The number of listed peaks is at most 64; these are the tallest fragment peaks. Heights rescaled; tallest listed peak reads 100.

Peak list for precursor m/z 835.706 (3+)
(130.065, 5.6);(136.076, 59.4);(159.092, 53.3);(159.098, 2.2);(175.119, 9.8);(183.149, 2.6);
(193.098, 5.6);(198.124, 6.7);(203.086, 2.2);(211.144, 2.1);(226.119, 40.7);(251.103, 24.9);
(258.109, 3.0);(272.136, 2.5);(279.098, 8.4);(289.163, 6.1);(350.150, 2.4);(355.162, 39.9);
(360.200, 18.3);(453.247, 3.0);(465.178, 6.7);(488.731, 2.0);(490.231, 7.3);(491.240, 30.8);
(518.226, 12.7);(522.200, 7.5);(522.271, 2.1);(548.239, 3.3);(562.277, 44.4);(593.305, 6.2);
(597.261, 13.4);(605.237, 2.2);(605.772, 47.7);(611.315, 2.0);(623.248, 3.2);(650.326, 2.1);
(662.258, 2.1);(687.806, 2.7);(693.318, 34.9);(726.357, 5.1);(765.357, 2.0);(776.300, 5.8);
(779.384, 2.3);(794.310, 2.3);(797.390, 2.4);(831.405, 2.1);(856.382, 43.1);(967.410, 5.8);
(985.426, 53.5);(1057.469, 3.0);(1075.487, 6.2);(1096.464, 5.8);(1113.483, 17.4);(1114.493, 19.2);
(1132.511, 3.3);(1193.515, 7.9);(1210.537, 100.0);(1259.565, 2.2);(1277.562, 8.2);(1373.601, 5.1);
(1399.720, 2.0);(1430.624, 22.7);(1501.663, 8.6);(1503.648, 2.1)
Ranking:
#1 DYWGTGGGPLAGYPQEYMAMANR (99%)
Molecular formula: C111H157N29O34S2 | Backbone bonds with an ion: 18 of 22 | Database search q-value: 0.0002 | Species: Candidatus Thiodictyon | Observed mass: 2504.096 Da | Order not shown by the fragments: D1-Y2, P9-L10
Ion assignments: Y immonium (136.08), W immonium (159.09), y1 (175.12), PL-CO internal (183.15), PQ-CO internal (198.12), MA internal (203.09), PL internal (211.14), PQ internal (226.12), a2 (251.10), QE internal (258.11), y2-NH3 (272.14), b2 (279.10), y2 (289.16), YW internal (350.15), PQE internal (355.16), y3 (360.20), b3 (465.18), y4 (491.24), YPQE internal (518.23), b4 (522.20), y9-H2O²⁺ (548.24), y5 (562.28), y10-NH3²⁺ (597.26), b5-H2O (605.24), y10²⁺ (605.77), b5 (623.25), b6-H2O (662.26), y6 (693.32), b8-H2O (776.30), b8 (794.31), y7 (856.38), y8-H2O (967.41), y8 (985.43), b11-H2O (1057.47), b11 (1075.49), y9-NH3 (1096.46), y9 (1113.48), b12-H2O (1114.49), b12 (1132.51), y10-NH3 (1193.52), y10 (1210.54), b13-H2O (1277.56), y11 (1373.60), y12 (1430.62), y13 (1501.66), b15-NH3 (1503.65)

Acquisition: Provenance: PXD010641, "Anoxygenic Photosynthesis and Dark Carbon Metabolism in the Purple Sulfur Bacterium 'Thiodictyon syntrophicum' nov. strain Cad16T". The sample derives from Candidatus Thiodictyon syntrophicum str. Cad16. Conditions of this sample: strain: Cad16T; genome: GCA_002813775.1; material: cells from in situ dialysis bag culture; medium: autotrophic Pfennig's medium II; setting: Lake Cadagno chemocline, in situ. Proteins were subjected to digestion with trypsin. Tandem mass spectra were obtained on Q Exactive by means of HCD fragmentation.